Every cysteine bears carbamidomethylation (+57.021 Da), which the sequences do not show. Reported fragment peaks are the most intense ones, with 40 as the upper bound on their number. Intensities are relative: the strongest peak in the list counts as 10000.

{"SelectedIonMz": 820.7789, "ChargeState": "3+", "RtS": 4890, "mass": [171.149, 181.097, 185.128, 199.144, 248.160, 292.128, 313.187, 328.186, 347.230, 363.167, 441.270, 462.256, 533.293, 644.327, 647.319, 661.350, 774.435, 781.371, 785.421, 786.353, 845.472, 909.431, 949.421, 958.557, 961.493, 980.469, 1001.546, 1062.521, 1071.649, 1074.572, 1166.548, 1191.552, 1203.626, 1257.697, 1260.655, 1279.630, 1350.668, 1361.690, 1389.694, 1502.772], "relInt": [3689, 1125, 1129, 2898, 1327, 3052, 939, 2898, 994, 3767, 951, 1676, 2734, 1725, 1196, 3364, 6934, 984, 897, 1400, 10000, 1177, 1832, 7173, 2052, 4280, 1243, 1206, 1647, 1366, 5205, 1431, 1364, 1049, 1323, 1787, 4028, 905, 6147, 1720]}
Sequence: VVEIYNKDIEGEIIALQADVTK, probability 0.99
PTMs: none
Molecular formula: C110H182N26O37
Monoisotopic mass: 2459.3159 Da
Intensity explained: 64%
Bond coverage: 15 of 21
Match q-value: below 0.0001
Protein match: Uncharacterized protein (SMACR_06851, A0A8S8ZPC3)
Position in protein: 128-149
Taxon: Sordaria macrospora
Precursor neutral mass: 2459.315 Da
Ions assigned: 248.160 [y2+]; 347.230 [y3+]; 462.256 [y4+]; 533.293 [y5+]; 661.350 [y6+]; 774.435 [y7+]; 845.472 [y8+]; 958.557 [y9+]; 1071.649 [y10+]; 1257.697 [y12+]; 199.144 [b2+]; 328.186 [b3+]; 441.270 [b4+]; 961.493 [b8+]; 1203.626 [b10+]; 1260.655 [b11+]; 1389.694 [b12+]; 1502.772 [b13+]; 644.327 [y6-NH3+]; 171.149 [a2+]; 1361.690 [a12+]; 185.128 [int IA]; 313.187 [int ALQ]
Probable second peptide in the scan: YQALWAQASEFEAK, charge 2, m/z 821.40; its peaks: 292.128 [b2+]; 363.167 [b3+]; 781.371 [y7+]; 909.431 [y8+]; 980.469 [y9+]; 1166.548 [y10+]; 1279.630 [y11+]; 1350.668 [y12+]

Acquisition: Species of origin: Sordaria macrospora. Sample details: strain: R19027 (wild type); genotype: wild type; genome: PRJNA391581; material: mycelium; time: 7 days; medium: BMM liquid medium; method: trypsin digestion, pH 8. The proteins had been digested by trypsin.